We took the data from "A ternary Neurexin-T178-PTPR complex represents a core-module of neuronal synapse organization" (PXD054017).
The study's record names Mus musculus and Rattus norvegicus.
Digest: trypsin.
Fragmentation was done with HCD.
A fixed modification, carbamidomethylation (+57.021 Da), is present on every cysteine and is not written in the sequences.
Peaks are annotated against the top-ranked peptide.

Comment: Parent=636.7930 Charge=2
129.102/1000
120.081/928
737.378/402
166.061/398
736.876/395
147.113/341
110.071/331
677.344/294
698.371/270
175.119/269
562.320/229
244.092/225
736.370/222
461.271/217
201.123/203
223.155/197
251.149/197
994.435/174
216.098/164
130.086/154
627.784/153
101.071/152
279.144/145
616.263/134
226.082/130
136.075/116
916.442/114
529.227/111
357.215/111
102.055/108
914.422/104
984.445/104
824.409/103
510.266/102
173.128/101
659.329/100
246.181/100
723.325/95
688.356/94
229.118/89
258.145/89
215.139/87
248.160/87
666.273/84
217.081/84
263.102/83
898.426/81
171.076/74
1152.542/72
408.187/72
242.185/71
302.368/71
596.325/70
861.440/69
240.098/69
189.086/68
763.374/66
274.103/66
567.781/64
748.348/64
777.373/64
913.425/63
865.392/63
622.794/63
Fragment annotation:
102.055  immonium E
110.071  immonium H
129.102  y1-H2O
130.086  y1-NH3
147.113  y1
166.061  b1
251.149  a2
258.145  y2-H2O
279.144  b2
408.187  b3
627.784  parent-H2O(2+)
666.273  b5
865.392  y7
994.435  y8
Top candidate: [Formyl]-HLEEEMSLEK
Est. probability: 90%
Modified residues: formylation on the N-terminus
Molecular formula: C53H85N13O21S
Mass error: +0.8 ppm
Explained intensity: 31%
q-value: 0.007
From protein: Synaptojanin-1 (Synj1, Q8CHC4)
Position in protein: 976-985
Species: Mus musculus
Stretches of unproven order: M6-E9